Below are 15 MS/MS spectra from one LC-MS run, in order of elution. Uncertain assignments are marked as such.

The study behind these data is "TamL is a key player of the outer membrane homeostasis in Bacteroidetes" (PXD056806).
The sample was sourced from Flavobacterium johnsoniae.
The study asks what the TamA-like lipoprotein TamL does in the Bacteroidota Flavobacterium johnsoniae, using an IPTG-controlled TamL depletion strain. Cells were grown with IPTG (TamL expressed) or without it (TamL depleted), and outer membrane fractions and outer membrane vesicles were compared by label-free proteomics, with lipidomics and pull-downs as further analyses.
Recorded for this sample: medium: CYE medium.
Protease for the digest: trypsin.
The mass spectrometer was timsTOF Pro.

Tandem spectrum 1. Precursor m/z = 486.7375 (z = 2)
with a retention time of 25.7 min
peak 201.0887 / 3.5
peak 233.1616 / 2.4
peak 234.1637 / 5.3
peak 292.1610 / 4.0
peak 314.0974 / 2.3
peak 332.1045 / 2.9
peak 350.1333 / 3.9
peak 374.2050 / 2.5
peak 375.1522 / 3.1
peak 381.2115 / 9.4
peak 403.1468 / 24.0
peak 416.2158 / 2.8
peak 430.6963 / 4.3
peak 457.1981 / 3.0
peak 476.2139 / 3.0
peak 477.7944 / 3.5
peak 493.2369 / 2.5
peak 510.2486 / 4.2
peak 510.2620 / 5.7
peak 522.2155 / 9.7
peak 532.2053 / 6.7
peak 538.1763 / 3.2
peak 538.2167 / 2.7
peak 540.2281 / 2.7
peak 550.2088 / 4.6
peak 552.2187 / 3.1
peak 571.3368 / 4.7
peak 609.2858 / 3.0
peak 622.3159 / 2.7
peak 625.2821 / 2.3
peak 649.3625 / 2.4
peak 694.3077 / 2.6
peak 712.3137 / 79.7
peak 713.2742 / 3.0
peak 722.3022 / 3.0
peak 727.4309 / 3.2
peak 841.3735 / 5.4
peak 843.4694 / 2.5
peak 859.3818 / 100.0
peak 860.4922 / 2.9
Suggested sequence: IFSDEAYK
Probability correct: 99%
Other possibilities: none
Modified residues: none
Mass error: +0.4 ppm
Residues whose order the peaks leave open: D4-E5, A6-K8
Peak identities:
  381.2115 y3
  625.2821 y5
  712.3137 y6
  859.3818 y7
  694.3077 y6-H2O
  841.3735 y7-H2O
  233.1616 a2
  201.0887 internal EA
  350.1333 internal FSD
  403.1468 internal SDEA

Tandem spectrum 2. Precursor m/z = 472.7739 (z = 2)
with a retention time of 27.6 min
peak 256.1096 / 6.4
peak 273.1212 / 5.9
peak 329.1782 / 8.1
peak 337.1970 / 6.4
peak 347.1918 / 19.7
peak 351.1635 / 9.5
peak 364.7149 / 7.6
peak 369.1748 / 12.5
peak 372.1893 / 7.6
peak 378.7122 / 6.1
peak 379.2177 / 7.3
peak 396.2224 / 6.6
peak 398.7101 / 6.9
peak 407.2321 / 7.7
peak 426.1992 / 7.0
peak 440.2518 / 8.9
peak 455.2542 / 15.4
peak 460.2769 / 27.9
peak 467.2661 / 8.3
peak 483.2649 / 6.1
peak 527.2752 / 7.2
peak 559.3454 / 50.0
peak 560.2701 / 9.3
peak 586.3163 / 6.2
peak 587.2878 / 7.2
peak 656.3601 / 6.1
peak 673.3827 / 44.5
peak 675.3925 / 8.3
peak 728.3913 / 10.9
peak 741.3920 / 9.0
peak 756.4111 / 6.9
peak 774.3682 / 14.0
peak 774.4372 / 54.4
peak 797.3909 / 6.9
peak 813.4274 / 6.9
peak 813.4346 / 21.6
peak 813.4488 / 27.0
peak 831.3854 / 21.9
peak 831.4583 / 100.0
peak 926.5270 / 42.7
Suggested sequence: LGTNVIEAK
Probability correct: 99%
Other possibilities: none
Modified residues: none
Mass error: -0.6 ppm
Residues whose order the peaks leave open: E7-K9
Peak identities:
  347.1918 y3
  460.2769 y4
  559.3454 y5
  673.3827 y6
  337.1970 y6(2+)
  774.4372 y7
  831.4583 y8
  329.1782 y3-H2O
  656.3601 y6-NH3
  378.7122 y7-H2O(2+)
  813.4488 y8-H2O
  369.1748 b4-NH3
  467.2661 b5-H2O
  273.1212 internal GTN
  372.1893 internal GTNV

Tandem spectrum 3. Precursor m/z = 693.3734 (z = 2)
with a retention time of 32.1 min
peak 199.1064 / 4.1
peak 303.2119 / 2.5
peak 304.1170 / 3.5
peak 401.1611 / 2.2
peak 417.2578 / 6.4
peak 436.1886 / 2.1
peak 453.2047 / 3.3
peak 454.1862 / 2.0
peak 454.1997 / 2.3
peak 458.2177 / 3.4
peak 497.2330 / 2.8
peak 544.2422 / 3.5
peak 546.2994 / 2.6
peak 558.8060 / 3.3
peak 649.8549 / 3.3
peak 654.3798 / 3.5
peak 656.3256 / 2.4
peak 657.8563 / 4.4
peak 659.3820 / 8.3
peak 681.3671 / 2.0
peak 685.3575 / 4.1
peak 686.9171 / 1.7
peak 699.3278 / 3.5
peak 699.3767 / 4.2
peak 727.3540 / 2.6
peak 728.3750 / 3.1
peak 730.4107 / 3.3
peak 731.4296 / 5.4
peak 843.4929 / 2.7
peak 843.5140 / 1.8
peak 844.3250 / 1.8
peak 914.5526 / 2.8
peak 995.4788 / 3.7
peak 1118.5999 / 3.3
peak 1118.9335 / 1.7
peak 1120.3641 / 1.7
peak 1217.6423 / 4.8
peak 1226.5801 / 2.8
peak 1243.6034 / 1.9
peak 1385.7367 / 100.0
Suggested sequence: QNGKDLAELNKR
Probability correct: 90%
Other possibilities: none
Modified residues: none
Mass error: -7.2 ppm
Residues whose order the peaks leave open: Q1-D5, E8-L9, K11-R12
Peak identities:
  303.2119 y2
  417.2578 y3
  659.3820 y5
  730.4107 y6
  843.5140 y7
  656.3256 b6
  1385.7367 precursor

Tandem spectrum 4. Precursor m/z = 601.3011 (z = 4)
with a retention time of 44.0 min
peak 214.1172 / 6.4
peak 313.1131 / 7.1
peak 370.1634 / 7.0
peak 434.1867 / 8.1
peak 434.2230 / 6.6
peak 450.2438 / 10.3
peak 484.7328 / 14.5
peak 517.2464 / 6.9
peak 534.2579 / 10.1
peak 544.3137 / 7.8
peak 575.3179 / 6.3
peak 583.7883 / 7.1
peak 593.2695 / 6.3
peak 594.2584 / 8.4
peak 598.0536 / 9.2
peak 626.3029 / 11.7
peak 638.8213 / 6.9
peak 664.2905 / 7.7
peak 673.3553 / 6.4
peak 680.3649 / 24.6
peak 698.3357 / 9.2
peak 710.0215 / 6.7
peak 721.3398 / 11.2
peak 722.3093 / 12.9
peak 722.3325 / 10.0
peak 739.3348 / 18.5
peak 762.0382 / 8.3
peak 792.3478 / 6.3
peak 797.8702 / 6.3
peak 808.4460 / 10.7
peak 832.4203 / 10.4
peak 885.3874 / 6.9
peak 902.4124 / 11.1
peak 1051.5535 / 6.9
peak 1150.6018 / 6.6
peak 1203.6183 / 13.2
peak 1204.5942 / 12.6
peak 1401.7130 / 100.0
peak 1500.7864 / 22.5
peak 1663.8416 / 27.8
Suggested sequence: EKYNGFYVGGHVGADKYELQK
Probability correct: 90%
Other possibilities: none
Modified residues: none
Mass error: +2.1 ppm
Residues whose order the peaks leave open: E1-F6, G9-H11, G13-D15, Y17-L19, Q20-K21
Peak identities:
  680.3649 y5
  808.4460 y6
  1051.5535 y9
  1150.6018 y10
  1401.7130 y13
  1500.7864 y14
  1663.8416 y15
  832.4203 y15(2+)
  739.3348 b6
  902.4124 b7
  797.8702 b15(2+)
  710.0215 b19(3+)
  517.2464 b4-H2O
  721.3398 b6-H2O
  722.3093 b6-NH3
  885.3874 b7-NH3
  214.1172 internal VGG
  534.2579 internal YELQ

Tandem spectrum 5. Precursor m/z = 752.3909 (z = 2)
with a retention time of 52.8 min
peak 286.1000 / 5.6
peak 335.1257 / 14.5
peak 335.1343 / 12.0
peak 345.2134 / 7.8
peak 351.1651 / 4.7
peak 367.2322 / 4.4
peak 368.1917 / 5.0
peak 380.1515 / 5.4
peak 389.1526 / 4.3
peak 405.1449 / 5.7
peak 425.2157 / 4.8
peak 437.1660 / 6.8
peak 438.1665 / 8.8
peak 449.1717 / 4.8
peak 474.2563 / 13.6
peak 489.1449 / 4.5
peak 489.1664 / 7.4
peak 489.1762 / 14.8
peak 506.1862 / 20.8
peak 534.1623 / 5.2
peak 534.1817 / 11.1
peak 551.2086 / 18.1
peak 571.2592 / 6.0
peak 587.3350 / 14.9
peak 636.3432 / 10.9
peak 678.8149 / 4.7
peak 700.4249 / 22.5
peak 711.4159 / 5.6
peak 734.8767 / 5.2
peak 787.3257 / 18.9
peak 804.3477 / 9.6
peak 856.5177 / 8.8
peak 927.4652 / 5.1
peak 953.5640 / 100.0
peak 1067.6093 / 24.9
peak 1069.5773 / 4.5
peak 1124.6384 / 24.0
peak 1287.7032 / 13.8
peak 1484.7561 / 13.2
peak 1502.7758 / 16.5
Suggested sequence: SEYGNPGVIIETPK
Probability correct: 99%
Other possibilities: none
Modified residues: none
Mass error: +3.7 ppm
Residues whose order the peaks leave open: S1-E2, G7-V8, T12-K14
Peak identities:
  345.2134 y3
  474.2563 y4
  587.3350 y5
  700.4249 y6
  856.5177 y8
  953.5640 y9
  1067.6093 y10
  1124.6384 y11
  1287.7032 y12
  380.1515 b3
  437.1660 b4
  551.2086 b5
  804.3477 b8
  534.1817 b5-NH3
  787.3257 b8-NH3
  335.1343 internal YGN
  367.2322 internal PGVI
  368.1917 internal NPGV

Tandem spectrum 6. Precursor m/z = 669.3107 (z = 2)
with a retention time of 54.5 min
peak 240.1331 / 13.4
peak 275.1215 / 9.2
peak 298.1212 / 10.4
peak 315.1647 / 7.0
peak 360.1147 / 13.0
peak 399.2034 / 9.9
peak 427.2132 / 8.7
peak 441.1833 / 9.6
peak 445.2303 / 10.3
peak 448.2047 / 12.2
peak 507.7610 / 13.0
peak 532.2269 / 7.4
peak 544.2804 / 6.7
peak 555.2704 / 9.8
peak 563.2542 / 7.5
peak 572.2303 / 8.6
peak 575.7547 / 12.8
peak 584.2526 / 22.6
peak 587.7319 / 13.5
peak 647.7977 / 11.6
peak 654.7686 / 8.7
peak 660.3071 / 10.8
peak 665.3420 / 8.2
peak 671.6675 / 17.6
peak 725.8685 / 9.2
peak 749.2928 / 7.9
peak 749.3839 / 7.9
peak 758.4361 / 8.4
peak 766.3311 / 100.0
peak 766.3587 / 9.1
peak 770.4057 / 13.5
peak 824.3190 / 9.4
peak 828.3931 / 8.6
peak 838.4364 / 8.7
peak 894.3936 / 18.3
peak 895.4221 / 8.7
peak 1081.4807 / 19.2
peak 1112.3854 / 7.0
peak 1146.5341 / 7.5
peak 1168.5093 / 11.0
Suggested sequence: GISWQGFNDEGK
Probability correct: 90%
Other possibilities: none
Modified residues: none
Mass error: +1.5 ppm
Residues whose order the peaks leave open: G1-I2, S3-W4, G6-N8, D9-K12
Peak identities:
  448.2047 y4
  766.3311 y7
  894.3936 y8
  584.2526 y10(2+)
  315.1647 y3-H2O
  532.2269 y9-NH3(2+)
  575.7547 y10-NH3(2+)
  240.1331 b3-H2O
  660.3071 precursor-H2O(2+)

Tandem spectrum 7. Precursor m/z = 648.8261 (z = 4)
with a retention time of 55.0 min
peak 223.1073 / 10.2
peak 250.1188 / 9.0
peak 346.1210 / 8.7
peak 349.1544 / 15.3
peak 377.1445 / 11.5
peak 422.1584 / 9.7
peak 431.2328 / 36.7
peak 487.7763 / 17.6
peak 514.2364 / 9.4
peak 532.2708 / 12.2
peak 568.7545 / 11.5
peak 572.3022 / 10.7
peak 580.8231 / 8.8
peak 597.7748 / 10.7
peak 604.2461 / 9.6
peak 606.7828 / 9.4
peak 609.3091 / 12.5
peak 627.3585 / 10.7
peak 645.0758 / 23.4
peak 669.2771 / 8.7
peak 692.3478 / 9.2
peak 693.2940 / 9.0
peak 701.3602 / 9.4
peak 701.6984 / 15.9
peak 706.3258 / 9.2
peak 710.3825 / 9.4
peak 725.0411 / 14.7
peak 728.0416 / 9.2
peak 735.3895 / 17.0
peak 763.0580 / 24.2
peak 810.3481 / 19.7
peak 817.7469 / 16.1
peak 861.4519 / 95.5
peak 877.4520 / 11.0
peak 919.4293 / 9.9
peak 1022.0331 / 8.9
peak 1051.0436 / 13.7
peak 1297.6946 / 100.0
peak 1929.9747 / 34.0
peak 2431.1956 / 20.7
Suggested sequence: GSYNAGLGYYKEESVLPGQKFER
Probability correct: 60%
Other possibilities: none of these 40%
Peak identities:
  861.4519 y7
  431.2328 y7(2+)
  487.7763 y8(2+)
  580.8231 y10(2+)
  1929.9747 y16
  1022.0331 y17(2+)
  701.3602 y12-NH3(2+)
  2431.1956 y21-NH3

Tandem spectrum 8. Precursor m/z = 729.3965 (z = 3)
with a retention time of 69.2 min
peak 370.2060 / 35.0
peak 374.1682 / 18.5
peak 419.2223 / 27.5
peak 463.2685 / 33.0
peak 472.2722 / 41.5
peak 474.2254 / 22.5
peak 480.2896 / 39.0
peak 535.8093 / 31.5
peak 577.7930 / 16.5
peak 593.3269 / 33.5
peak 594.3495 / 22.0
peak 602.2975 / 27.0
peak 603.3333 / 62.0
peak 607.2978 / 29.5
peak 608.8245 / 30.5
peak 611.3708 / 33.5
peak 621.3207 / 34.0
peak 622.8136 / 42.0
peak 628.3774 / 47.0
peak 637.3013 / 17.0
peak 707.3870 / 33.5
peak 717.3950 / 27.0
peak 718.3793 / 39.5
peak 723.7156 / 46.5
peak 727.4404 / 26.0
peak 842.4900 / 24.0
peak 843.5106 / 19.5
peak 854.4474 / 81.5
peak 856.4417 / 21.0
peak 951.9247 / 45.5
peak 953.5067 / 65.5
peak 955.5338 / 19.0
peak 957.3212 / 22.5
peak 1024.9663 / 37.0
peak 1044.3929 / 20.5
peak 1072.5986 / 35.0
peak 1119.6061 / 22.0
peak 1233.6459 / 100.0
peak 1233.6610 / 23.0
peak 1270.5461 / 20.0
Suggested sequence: RVTLGTVNTQYVFNGVVYR
Probability correct: 90%
Other possibilities: none
Modified residues: none
Mass error: +1.5 ppm
Residues whose order the peaks leave open: R1-T6, N8-T9, N14-R19
Peak identities:
  707.3870 y6
  854.4474 y7
  953.5067 y8
  622.8136 y10(2+)
  628.3774 b6
  727.4404 b7
  535.8093 b10(2+)
  1233.6610 b11
  419.2223 y7-NH3(2+)
  608.8245 b11-NH3(2+)
  723.7156 precursor-NH3(3+)
  370.2060 internal NGVV

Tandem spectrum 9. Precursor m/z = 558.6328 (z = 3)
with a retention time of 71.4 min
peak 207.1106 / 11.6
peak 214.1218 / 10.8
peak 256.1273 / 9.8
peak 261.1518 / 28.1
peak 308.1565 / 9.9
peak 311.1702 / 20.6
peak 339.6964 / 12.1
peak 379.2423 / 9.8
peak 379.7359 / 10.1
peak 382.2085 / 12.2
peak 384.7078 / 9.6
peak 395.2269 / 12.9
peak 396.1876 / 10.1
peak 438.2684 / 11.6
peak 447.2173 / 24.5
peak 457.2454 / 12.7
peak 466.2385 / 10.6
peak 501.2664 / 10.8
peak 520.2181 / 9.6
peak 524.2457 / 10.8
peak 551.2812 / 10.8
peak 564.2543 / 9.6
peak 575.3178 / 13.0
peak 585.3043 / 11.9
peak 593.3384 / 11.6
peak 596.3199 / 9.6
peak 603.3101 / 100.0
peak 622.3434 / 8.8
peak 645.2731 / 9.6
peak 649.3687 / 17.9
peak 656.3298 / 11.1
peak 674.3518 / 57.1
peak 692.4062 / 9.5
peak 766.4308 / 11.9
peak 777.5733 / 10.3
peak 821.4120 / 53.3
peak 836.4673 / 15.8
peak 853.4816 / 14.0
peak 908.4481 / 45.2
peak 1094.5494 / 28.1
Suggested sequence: GVVNPISVSFAGVDANK
Probability correct: 90%
Other possibilities: none
Modified residues: none
Mass error: -1.1 ppm
Residues whose order the peaks leave open: G1-I6, S7-V8, G12-V13, D14-A15, N16-K17
Peak identities:
  261.1518 y2
  447.2173 y4
  603.3101 y6
  674.3518 y7
  821.4120 y8
  908.4481 y9
  1094.5494 y11
  766.4308 b8
  853.4816 b9
  585.3043 y6-H2O
  656.3298 y7-H2O
  649.3687 b7-H2O
  836.4673 b9-NH3
  311.1702 internal VNP

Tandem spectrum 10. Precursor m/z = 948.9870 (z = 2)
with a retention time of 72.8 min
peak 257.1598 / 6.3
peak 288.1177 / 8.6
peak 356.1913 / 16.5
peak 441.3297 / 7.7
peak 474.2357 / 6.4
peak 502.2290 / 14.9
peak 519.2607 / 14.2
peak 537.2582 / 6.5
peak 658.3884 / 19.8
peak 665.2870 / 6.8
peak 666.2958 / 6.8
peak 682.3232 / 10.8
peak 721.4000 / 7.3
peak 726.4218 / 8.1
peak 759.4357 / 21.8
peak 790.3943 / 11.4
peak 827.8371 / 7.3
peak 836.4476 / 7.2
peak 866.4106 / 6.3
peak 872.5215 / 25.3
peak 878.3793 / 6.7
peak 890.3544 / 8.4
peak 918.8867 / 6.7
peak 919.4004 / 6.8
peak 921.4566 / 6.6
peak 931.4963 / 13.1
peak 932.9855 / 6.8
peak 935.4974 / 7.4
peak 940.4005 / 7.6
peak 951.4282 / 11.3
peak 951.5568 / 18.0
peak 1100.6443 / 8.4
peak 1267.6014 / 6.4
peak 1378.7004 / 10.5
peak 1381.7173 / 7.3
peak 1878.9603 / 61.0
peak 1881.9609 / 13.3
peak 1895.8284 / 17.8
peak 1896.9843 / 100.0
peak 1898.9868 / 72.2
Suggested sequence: QNIYYDDLITGNVLQK
Probability correct: 90%
Other possibilities: none
Modified residues: none
Mass error: -1.8 ppm
Residues whose order the peaks leave open: Q1-I3, D7-L8, G11-K16
Peak identities:
  658.3884 y6
  759.4357 y7
  872.5215 y8
  1100.6443 y10
  1378.7004 y12
  356.1913 b3
  519.2607 b4
  682.3232 b5
  257.1598 y2-H2O
  502.2290 b4-NH3
  665.2870 b5-NH3
  1896.9843 precursor

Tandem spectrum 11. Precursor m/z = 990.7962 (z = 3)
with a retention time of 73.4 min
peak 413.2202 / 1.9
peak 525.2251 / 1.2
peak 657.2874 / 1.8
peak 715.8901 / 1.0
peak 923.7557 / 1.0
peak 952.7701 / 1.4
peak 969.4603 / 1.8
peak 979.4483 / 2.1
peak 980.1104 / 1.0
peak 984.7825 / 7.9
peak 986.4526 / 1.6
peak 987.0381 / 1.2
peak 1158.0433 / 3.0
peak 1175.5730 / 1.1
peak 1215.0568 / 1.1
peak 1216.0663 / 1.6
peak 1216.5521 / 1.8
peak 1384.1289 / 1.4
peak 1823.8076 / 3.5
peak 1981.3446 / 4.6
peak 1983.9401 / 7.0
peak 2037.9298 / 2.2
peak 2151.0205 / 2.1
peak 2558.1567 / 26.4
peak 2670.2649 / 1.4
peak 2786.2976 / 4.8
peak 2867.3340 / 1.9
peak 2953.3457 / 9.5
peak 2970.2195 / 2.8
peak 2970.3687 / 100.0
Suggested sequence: NANLEDYITIHEDNFFDTEKEVEGK
Probability correct: 90%
Other possibilities: none
Modified residues: none
Mass error: +3.4 ppm
Residues whose order the peaks leave open: N1-L4, T9-I10, H11-E23, G24-K25
Peak identities:
  1823.8076 y15
  2037.9298 y17
  2151.0205 y18
  1215.0568 y20(2+)
  2558.1567 y21
  413.2202 b4
  657.2874 b6
  1384.1289 b23(2+)
  525.2251 b5-NH3
  984.7825 precursor-H2O(3+)
  2970.3687 precursor

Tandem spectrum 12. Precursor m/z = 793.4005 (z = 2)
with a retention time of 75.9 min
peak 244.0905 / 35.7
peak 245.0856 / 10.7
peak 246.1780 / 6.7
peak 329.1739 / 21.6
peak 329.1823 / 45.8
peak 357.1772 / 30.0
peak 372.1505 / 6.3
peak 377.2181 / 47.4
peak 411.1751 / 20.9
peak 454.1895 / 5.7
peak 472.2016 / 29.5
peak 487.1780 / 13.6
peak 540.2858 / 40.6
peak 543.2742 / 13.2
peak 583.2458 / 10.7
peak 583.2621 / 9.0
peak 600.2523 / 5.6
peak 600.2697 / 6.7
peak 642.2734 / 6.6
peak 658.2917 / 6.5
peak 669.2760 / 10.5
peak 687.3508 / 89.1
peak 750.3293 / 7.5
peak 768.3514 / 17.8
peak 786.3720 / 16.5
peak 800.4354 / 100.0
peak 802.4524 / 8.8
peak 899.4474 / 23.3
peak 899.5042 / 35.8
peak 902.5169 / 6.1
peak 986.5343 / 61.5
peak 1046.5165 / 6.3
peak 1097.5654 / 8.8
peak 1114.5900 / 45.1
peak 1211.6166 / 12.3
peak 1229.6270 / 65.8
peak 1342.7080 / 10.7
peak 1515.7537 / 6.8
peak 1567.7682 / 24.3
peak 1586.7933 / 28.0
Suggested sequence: AGDIDQSVIFYMVK
Probability correct: 99%
Other possibilities: none
Modified residues: none
Mass error: +0.4 ppm
Residues whose order the peaks leave open: A1-D3, V13-K14
Peak identities:
  246.1780 y2
  377.2181 y3
  540.2858 y4
  687.3508 y5
  800.4354 y6
  899.5042 y7
  986.5343 y8
  1114.5900 y9
  1229.6270 y10
  1342.7080 y11
  244.0905 b3
  357.1772 b4
  472.2016 b5
  600.2697 b6
  786.3720 b8
  899.4474 b9
  1046.5165 b10
  1097.5654 y9-NH3
  1211.6166 y10-H2O
  454.1895 b5-H2O
  583.2458 b6-NH3
  669.2760 b7-H2O
  768.3514 b8-H2O
  329.1823 a4

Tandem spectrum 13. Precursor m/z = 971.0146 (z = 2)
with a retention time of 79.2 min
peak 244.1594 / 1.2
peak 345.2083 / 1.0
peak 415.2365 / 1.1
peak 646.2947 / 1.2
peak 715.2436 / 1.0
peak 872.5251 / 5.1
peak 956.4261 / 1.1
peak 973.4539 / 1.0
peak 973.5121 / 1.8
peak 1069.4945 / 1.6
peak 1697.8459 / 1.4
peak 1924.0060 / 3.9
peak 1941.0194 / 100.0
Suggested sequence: KIEC(cam)DYFIPLFGLTPK
Probability correct: 90%
Other possibilities: none
Modified residues: carbamidomethylation on C4
Mass error: +1.5 ppm
Residues whose order the peaks leave open: K1-D5, Y6-F7, P9-L13, P15-K16
Peak identities:
  345.2083 y3
  872.5251 y8
  646.2947 b5
  956.4261 b7
  1069.4945 b8
  1697.8459 b14
  1941.0194 precursor

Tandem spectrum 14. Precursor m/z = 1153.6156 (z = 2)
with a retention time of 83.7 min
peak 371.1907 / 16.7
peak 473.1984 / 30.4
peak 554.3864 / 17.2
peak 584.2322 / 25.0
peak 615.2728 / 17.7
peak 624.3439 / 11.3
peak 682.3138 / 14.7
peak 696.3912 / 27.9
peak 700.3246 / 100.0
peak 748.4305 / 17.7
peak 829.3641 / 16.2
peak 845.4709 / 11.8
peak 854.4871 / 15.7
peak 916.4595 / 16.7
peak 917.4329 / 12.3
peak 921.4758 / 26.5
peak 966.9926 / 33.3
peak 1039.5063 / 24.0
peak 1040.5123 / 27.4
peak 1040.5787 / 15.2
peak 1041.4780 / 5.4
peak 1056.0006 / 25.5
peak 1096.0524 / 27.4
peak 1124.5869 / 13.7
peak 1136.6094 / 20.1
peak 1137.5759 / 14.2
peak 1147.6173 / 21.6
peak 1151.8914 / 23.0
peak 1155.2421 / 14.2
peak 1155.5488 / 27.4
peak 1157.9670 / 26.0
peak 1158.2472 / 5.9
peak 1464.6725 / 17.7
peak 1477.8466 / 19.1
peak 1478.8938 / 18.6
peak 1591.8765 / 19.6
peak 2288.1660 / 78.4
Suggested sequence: NQTENIEPLLDMVIANVPAPK
Probability correct: 90%
Other possibilities: none
Modified residues: none
Mass error: +7.7 ppm
Residues whose order the peaks leave open: N1-E4, N5-I6, P8-L9, L10-I14, A15-K21
Peak identities:
  696.3912 y7
  1477.8466 y14
  473.1984 b4
  700.3246 b6
  829.3641 b7
  1039.5063 b9
  1136.6094 y11-H2O
  1137.5759 y11-NH3
  682.3138 b6-H2O
  1040.5123 b9 13C

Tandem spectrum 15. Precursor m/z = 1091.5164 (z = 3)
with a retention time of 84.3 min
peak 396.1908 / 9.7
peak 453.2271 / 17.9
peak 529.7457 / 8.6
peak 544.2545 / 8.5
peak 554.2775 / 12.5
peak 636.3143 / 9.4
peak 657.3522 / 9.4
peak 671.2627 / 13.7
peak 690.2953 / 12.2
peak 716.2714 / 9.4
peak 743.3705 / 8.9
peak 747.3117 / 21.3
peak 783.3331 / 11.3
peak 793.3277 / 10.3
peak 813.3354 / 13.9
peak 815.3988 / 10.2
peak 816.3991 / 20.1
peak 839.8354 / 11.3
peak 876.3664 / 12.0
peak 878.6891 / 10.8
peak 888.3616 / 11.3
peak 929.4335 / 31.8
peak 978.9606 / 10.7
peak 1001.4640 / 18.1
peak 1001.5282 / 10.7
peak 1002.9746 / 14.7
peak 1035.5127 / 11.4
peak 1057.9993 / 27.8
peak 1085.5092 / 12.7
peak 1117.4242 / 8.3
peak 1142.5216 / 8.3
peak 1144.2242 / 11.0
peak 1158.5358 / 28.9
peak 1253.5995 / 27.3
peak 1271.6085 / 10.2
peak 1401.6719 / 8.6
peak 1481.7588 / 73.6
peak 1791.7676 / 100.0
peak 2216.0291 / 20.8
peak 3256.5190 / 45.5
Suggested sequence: LSDNNSGGMGAMIMGGANLPLITQNFNTMFR
Probability correct: 90%
Other possibilities: none
Modified residues: none
Mass error: +0.8 ppm
Residues whose order the peaks leave open: L1-M9, G10-L19, P20-L21, F26-N27, M29-R31
Peak identities:
  453.2271 y3
  554.2775 y4
  815.3988 y6
  929.4335 y7
  1158.5358 y9
  1271.6085 y10
  636.3143 y10(2+)
  1481.7588 y12
  876.3664 b9
  1791.7676 b19
  2216.0291 b23
  1253.5995 y10-H2O
  671.2627 b7-NH3
  1117.4242 b12-H2O
  1085.5092 precursor-H2O(3+)